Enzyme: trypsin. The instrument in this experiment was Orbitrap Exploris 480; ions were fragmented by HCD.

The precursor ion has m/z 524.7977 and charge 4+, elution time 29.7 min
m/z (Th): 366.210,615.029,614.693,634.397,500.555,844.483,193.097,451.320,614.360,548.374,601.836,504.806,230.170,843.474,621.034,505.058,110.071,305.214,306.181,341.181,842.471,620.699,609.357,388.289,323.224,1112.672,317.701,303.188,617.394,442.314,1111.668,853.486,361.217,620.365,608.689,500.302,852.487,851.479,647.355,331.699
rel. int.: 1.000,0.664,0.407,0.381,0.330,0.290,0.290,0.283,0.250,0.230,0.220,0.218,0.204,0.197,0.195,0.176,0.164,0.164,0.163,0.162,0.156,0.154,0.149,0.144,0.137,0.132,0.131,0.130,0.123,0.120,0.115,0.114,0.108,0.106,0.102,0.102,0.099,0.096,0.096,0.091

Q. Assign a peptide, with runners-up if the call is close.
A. [TMTpro]-SGRGS[Phospho]PTADK[TMTpro]K[TMTpro]
Confidence: 99%

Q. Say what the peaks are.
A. b3(2+) = 303.188, tag ion = 305.214, b4(2+) = 331.699, b5-98(2+) = 366.210, y2(2+) = 442.314, y1 = 451.320, p-98(4+) = 500.302, y6(2+) = 634.397